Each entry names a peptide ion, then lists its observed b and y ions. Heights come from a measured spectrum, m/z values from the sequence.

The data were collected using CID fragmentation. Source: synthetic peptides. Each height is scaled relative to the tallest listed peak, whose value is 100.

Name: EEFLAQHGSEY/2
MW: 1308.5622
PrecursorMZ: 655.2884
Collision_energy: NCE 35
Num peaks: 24
259.092 3 b2
311.124 3 y2
396.170 1 y7++
398.156 1 y3
406.161 3 b3
428.203 1 b7++
452.712 2 y8++
455.177 2 y4
500.230 1 b9++
519.245 3 b4
526.246 7 y9++
564.751 100 b10++
590.282 4 b5
592.236 9 y5
718.341 2 b6
720.295 9 y6
791.332 34 y7
855.400 2 b7
904.416 9 y8
912.421 1 b8
999.453 7 b9
1051.484 7 y9
1128.496 16 b10
1180.527 1 y10

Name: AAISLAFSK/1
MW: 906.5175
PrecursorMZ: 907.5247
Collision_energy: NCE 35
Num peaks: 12
256.166 2 b3
343.198 23 b4
381.213 100 y3
452.250 84 y4
456.282 24 b5
527.319 53 b6
565.334 60 y5
652.366 100 y6
674.387 34 b7
761.419 37 b8
765.451 46 y7
836.488 4 y8

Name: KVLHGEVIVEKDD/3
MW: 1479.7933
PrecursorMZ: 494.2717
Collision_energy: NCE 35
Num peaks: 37
171.131 2 b3++
189.087 1 y3++
228.171 1 b2
239.660 9 b4++
249.072 6 y2
268.171 3 b5++
303.142 12 y5++
332.692 20 b6++
341.255 4 b3
359.685 26 y6++
377.167 10 y3
382.227 57 b7++
409.219 18 y7++
438.769 100 b8++
473.740 15 y8++
478.314 22 b4
488.303 24 b9++
502.251 1 y9++
506.209 30 y4
535.335 2 b5
552.824 5 b10++
570.780 10 y10++
605.278 88 y5
616.872 6 b11++
627.322 16 y11++
664.378 10 b6
674.385 10 b12++
676.856 32 y12++
718.362 45 y6
763.446 28 b7
817.430 9 y7
876.530 9 b8
946.473 1 y8
975.599 1 b9
1003.494 2 y9
1104.641 1 b10
1140.553 1 y10

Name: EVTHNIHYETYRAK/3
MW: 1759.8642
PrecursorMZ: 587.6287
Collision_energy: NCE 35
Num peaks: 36
187.629 1 y3++
218.150 1 y2
229.118 2 b2
234.116 1 b4++
269.161 1 y4++
291.138 1 b5++
319.685 3 y5++
330.166 1 b3
347.680 1 b6++
374.251 2 y3
384.206 3 y6++
467.225 5 b4
497.741 6 b8++
534.267 14 y8++
537.314 9 y4
562.262 8 b9++
590.809 5 y9++
612.786 1 b10++
638.362 32 y5
647.831 28 y10++
694.318 5 b11++
694.352 5 b6
716.360 36 y11++
766.884 38 y12++
767.405 100 y6
772.368 3 b12++
807.887 50 b13++
831.411 5 b7
930.468 35 y7
994.474 1 b8
1067.527 2 y8
1123.517 1 b9
1180.611 1 y9
1224.564 1 b10
1294.654 1 y10
1387.628 1 b11